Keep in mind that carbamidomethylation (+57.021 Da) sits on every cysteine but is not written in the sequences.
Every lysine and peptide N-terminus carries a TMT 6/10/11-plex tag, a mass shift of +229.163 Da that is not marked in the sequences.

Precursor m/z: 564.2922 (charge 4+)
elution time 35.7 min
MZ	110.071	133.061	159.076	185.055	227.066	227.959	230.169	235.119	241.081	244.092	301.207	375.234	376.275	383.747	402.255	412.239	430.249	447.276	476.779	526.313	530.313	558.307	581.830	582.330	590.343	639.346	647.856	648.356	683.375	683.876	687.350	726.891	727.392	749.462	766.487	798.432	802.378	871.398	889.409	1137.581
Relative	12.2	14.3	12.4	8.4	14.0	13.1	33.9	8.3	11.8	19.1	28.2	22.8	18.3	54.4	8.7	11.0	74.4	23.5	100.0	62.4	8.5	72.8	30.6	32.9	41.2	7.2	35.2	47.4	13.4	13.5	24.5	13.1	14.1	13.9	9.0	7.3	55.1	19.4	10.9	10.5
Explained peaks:
y1 376.275
y4 766.487
y4++ 383.747
y6++ 476.779
y7++ 526.313
y8++ 590.343
y9++ 647.856
y10++ 683.375
y11++ 726.891
b1 301.207
b2 430.249
b3 558.307
b4 687.350
b5 802.378
b6 889.409
y4-NH3 749.462
y4-NH3++ 375.234
y8-NH3++ 581.830
y9-NH3++ 639.346
b2-H2O 412.239
b6-H2O 871.398
a2 402.255
a3 530.313
internal SA 159.076
internal PH 235.119
internal DQ 244.092
immonium H 110.071
intact tag 230.169
y8-NH3++ isotope 582.330
y9++ isotope 648.356
y10++ isotope 683.876
y11++ isotope 727.392
Possible identities:
#1 AEQEDSADQVGEPHRK (99%)
Modifications: only the fixed ones | Elemental formula: C88[13C]8H154N26[15N]2O34 | Explained intensity: 90% | From protein: Prolyl 3-hydroxylase sudestada1 (sud1, Q9I7H9) | Residues: 22-37

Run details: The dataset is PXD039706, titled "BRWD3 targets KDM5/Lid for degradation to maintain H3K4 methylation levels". Sample origin: Drosophila melanogaster. Sample conditions: material: embryos; time: 18-24 h after egg laying; extract: anti-HA immunoprecipitation; mixed conditions: BRWD3-HA IP and Oregon-R control IP, 3 replicates each. The protein sample was treated with trypsin for digestion. The fragmentation method was HCD, and the measurements were made on Orbitrap Fusion.